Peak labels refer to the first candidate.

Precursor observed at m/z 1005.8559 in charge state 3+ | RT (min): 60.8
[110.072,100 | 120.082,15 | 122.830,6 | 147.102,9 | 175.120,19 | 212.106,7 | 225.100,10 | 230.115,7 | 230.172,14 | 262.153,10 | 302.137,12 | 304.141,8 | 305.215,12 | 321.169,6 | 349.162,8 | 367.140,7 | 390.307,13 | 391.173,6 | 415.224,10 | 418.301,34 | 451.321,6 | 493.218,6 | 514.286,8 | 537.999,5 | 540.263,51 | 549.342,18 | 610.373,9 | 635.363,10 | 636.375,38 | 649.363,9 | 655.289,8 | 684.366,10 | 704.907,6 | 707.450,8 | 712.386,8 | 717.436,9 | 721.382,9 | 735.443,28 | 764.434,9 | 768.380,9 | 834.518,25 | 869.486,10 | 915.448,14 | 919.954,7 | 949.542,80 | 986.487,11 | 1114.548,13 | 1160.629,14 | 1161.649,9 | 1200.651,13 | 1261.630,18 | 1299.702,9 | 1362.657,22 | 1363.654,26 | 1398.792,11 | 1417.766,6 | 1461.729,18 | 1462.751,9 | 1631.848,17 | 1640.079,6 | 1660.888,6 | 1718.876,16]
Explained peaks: 110.072 is imm(H); 120.082 is imm(F); 175.120 is y1+; 212.106 is internal PN; 225.100 is internal HS; 262.153 is y2+; 305.215 is cleaved tag; 349.162 is internal PNH; 390.307 is a1+; 418.301 is b1+; 493.218 is internal PNHSG; 540.263 is y4+; 549.342 is b2+; 636.375 is b3+; 649.363 is b9++; 655.289 is y5+; 684.366 is b10-NH3++; 707.450 is a4+; 717.436 is b4-H2O+; 721.382 is b11++; 735.443 is b4+; 768.380 is y6+; 834.518 is b5+; 915.448 is y7+; 919.954 is y16-NH3++; 949.542 is b6+; 986.487 is y8+; 1114.548 is y9+; 1160.629 is b8+; 1261.630 is y10+; 1362.657 is y11+; 1363.654 is y11+ M+1; 1461.729 is y12+; 1631.848 is y14+; 1718.876 is y15+
Sequence: [TMTpro]-IMSVVDPNHSGLVTFQAFIDFMSR
Confidence: very high
Mods: a TMTpro tag on the N-terminus
Chemical formula: C130[13C]7H212N32[15N]2O38S2
Theoretical neutral mass: 3014.5319 Da
Mass error: +4.6 ppm
Explained intensity: 76%
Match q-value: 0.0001
Protein: Alpha-actinin-4 (Actn4, P57780)
Position in protein: 815-838
Precursor neutral mass: 3014.546 Da
Order taken from the database: P7-N8, F21-M22

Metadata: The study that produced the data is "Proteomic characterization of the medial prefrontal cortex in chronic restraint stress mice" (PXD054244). Organism(s): Mus musculus. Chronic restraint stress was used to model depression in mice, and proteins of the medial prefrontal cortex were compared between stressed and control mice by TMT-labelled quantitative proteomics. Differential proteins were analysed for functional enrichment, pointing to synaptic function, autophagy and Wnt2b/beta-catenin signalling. The sample: material: medial prefrontal cortex. Proteins were subjected to digestion with trypsin. Acquisition was done on Orbitrap Fusion Lumos.